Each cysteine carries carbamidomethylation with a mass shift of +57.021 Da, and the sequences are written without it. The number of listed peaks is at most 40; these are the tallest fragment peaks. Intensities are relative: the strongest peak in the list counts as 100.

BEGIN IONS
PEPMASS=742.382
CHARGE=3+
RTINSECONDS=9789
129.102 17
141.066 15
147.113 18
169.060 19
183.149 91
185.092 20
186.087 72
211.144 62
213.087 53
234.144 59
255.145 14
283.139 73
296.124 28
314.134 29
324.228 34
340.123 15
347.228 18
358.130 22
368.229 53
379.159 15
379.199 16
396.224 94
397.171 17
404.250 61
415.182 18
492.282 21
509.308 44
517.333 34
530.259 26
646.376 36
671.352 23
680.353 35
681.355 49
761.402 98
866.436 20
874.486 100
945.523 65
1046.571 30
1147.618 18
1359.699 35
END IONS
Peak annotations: y1 +K = 147.113, y2 +S = 234.144, y3 +L = 347.228, y4 +G = 404.250, y5 +L = 517.333, y6 +E = 646.376, y7 +D = 761.402, y8 +L = 874.486, y9 +A = 945.523, y10 +T = 1046.571, y11 +T = 1147.618, y13 +PD = 1359.699, y13++ = 680.353, b2 +AN = 186.087, b3 +P = 283.139, b4 +I = 396.224, b5 +I = 509.308, b7 +GN(+0.98) = 681.355, b10 +GGA = 866.436, y1-H2O = 129.102, y13-H2O++ = 671.352, b2-NH3 = 169.060, b4-NH3 = 379.199, b5-NH3 = 492.282, a3 = 255.145, a4 = 368.229, int. PI-CO = 183.149, int. PD-CO = 185.092, int. PI = 211.144, int. PD = 213.087, int. PDT-H2O = 296.124, int. PDT = 314.134, int. PII = 324.228, int. PDTT = 415.182
Matches:
  ANPIIGN(+0.98)GGAPDTTALDELGLSK [0.99]
Mods: deamidation on N7
Formula: C95H157N25O36
Intensity explained: 93%
Protein's organism: Homo sapiens
Measured neutral mass: 2224.124 Da
Residues whose order the peaks leave open: A1-N2, G6-N7, G8-A10, P11-D12

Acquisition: The sample material stems from Homo sapiens. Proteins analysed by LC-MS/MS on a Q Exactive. Recorded for this sample: method: Q Exactive, LC-MS/MS. The peptide ions were fragmented by HCD.